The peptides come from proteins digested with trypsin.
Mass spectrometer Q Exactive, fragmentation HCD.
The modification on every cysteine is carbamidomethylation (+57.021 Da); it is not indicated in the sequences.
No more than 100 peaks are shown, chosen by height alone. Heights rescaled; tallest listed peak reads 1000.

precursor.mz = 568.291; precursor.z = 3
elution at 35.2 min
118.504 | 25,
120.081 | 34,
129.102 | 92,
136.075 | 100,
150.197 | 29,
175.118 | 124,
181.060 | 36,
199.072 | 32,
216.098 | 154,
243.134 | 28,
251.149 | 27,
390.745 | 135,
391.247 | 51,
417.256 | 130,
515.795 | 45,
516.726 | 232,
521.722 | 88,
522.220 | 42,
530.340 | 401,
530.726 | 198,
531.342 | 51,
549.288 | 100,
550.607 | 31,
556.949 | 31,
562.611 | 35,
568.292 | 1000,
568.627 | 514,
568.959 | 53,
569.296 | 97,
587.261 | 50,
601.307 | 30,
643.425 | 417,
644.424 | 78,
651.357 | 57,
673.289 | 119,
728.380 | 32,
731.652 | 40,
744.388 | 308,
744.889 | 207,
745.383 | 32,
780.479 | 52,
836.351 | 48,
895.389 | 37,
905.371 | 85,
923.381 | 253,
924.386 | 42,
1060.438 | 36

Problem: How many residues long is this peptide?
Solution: Number of residues: 13.

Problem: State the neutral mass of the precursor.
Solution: First m/z − 1.00728, then × 3: 1701.851 Da.

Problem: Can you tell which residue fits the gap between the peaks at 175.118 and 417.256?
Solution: The spacing of 242.138 matches lysine (K) with a diglycine remnant of ubiquitin, whose residue mass is 242.138.

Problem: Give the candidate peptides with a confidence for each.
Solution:
  SQADRDYSHLLK[GG]R: very high, 99%

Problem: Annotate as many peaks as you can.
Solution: 136.08 = imm Y, 175.12 = y1, 199.07 = b2-NH3, 216.10 = b2, 251.15 = internal HL, 390.75 = y5 2+, 391.25 = y5 2+ M+1, 417.26 = y2, 515.80 = y7 2+, 521.72 = b9-H2O 2+, 522.22 = b9-H2O 2+ M+1, 530.34 = y3, 530.73 = b9 2+, 531.34 = y3 M+1, 562.61 = parent-NH3 3+, 568.29 = parent 3+, 568.63 = parent 3+ M+1, 568.96 = parent 3+ M+2, 569.30 = parent 3+ M+3, 587.26 = b10 2+, 643.43 = y4, 644.42 = y4 M+1, 651.36 = y9 2+, 673.29 = b6, 744.39 = y11 2+, 744.89 = y11 2+ M+1, 780.48 = y5, 836.35 = b7, 895.39 = a8, 905.37 = b8-H2O, 923.38 = b8, 924.39 = b8 M+1, 1060.44 = b9